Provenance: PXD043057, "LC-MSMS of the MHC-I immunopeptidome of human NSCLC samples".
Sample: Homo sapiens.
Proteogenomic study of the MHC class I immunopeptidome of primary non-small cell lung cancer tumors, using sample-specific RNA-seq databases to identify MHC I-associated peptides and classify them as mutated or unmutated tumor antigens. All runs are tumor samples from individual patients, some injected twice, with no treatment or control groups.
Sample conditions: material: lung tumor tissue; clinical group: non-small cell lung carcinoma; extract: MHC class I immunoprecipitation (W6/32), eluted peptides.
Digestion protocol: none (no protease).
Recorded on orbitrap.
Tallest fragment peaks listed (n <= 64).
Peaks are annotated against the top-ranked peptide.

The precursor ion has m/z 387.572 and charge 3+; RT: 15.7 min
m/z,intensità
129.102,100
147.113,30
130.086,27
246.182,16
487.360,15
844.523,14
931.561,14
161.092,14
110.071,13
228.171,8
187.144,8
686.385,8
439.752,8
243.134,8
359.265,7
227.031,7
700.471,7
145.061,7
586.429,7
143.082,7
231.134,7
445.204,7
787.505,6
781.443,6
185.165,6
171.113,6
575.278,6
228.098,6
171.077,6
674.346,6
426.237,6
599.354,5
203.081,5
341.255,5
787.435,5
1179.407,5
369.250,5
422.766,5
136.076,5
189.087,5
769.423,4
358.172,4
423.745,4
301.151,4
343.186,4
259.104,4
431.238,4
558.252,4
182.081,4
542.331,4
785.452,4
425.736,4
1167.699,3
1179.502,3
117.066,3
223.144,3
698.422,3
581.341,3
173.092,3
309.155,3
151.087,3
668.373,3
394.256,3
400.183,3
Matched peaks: y1-H2O (129.102); y1 (147.113); y1-NH3 (130.086); y2 (246.182); y4 (487.360); y8 (844.523); y9 (931.561); y2-H2O (228.171); y3 (359.265); y6 (700.471); y5 (586.429); y7 (787.505); b6 (575.278); b7 (674.346); y3-H2O (341.255); y8²⁺ (422.766); internal GSNV (358.172); internal SNV (301.151); internal GSN (259.104); b6-NH3 (558.252); y7²⁺ (394.256)
Ranking:
1) KTSGSNVKIVK (high)
Modified residues: none
Calculated mass: 1159.6925 Da
Explained intensity: 56%
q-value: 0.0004
Species: Homo sapiens
Order not shown by the fragments: K1-T2